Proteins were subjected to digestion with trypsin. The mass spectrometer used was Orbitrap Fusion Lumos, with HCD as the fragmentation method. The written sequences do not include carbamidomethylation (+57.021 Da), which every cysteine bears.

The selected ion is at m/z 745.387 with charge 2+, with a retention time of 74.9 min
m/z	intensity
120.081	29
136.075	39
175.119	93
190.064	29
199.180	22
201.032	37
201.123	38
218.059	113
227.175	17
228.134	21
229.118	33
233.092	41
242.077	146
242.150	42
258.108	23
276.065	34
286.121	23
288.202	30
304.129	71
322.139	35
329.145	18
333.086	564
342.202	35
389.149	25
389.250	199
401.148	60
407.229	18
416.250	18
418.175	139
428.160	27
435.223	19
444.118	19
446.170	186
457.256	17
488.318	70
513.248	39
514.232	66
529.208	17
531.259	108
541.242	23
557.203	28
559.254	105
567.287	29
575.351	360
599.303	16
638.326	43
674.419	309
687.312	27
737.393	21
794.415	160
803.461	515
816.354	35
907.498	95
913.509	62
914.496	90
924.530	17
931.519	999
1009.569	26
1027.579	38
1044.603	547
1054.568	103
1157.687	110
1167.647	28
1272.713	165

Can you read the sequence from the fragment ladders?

Precursor at m/z 745.387 and 2+, hence neutral mass 1488.759 Da.

The y series goes from the C-terminus, and its starting value is water plus a proton (19.018):
y1 175.119: +156.101 = R
y2 288.202: +113.083 = L/I
y3 389.250: +101.048 = T
y4 488.318: +99.068 = V
y5 575.351: +87.033 = S
y6 674.419: +99.068 = V
y7 803.461: +129.042 = E
y8 931.519: +128.058 = Q
y9 1044.603: +113.084 = L/I
y10 1157.687: +113.084 = L/I
y11 1272.713: +115.026 = D
From the final y ion to the full peptide (MH+): 217.05 = a mass that would fit C(+57.02) + G

From the N-terminus, the b series, with one proton (1.007) as its origin:
b2 218.059: +217.052 = a mass that would fit C(+57.02) + G
b3 333.086: +115.027 = D
b4 446.170: +113.084 = L/I
b5 559.254: +113.084 = L/I
b6 687.312: +128.058 = Q
b7 816.354: +129.042 = E

Result: {217.052}DLLQEVSVTLR, incomplete where a mass is shown. L is written for L/I.

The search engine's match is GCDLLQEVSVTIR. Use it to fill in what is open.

GC(+57.02) weighs 217.052, for the gap of 217.052.
Its calculated mass is 1488.761 Da, and the precursor gives 1488.759.

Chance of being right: 99%
Annotated peaks:
- y8, 931.519
- b3, 333.086
- y9, 1044.603
- y7, 803.461
- y5, 575.351
- y6, 674.419
- y3, 389.250
- b4, 446.170
- y11, 1272.713
- a4, 418.175
- b2, 218.059
- y10, 1157.687
- a5, 531.259
- b5, 559.254
- y1, 175.119
- y8-NH3, 914.496
- y4, 488.318
- y8-H2O, 913.509
- internal-LQ, 242.150
- y9-NH3, 1027.579
- internal-VT, 201.123
- internal-DLL, 342.202
- b7, 816.354
- internal-CD, 276.065
- internal-DL, 229.118
- y2, 288.202
- a2, 190.064
- b6, 687.312
- b4-H2O, 428.160
- internal-CDL, 389.149
- internal-QE, 258.108
- b5-H2O, 541.242
- internal-LL-CO, 199.180
- y8-H2O²⁺, 457.256
- internal-LL, 227.175